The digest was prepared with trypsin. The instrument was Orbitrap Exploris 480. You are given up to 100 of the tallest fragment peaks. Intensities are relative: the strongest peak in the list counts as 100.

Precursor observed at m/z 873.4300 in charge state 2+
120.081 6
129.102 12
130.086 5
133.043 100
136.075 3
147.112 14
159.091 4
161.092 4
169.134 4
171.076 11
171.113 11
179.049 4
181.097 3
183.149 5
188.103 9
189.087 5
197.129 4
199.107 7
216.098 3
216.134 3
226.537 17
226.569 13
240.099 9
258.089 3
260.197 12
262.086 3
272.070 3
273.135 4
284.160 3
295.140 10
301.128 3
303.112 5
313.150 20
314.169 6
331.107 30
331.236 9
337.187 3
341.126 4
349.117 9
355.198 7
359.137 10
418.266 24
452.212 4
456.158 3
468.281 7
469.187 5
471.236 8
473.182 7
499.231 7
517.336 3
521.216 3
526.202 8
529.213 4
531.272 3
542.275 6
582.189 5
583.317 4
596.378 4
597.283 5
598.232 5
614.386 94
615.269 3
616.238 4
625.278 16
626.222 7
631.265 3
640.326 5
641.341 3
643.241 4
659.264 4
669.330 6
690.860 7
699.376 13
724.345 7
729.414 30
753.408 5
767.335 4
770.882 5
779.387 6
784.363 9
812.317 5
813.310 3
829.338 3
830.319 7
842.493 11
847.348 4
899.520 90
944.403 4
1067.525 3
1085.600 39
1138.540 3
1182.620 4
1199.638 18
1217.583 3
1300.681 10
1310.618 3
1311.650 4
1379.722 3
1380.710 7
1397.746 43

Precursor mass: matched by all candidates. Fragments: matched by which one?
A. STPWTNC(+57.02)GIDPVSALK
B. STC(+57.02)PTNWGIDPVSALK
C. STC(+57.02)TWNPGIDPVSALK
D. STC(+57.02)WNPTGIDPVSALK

STC(+57.02)PTNWGIDPVSALK, listed as B. How many b and y ions match? 12 for A, 18 for B, 15 for C and 15 for D.

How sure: 0.99
Ions assigned:
y1 147.112
y2 260.197
y3 331.236
y4 418.266
y5 517.336
y6 614.386
y7 729.414
y8 842.493
y9 899.520
y10 1085.600
y11 1199.638
y12 1300.681
y13 1397.746
y13++ 699.376
y14++ 779.387
b2 189.087
b3 349.117
b7 847.348
y1-H2O 129.102
y1-NH3 130.086
y6-H2O 596.378
y11-NH3 1182.620
y13-H2O 1379.722
y13-NH3 1380.710
y13-NH3++ 690.860
y14-NH3++ 770.882
b2-H2O 171.076
b3-H2O 331.107
b5-H2O 529.213
b7-H2O 829.338
b7-NH3 830.319
a2 161.092
int. PV-CO 169.134
int. GI 171.113
int. PT-H2O 181.097
int. TN-CO 188.103
int. PV 197.129
int. PT 199.107
int. TN 216.098
int. C(+57.02)P 258.089
int. TC(+57.02) 262.086
int. NW-CO 273.135
int. PVS 284.160
int. PTN-H2O 295.140
int. NW 301.128
int. PTN 313.150
int. TC(+57.02)P-H2O 341.126
int. PVSA 355.198
int. TC(+57.02)P 359.137
int. PVSAL 468.281
int. NWGI 471.236
int. C(+57.02)PTN 473.182
int. PTNW 499.231
C(cam) immonium 133.043
W immonium 159.091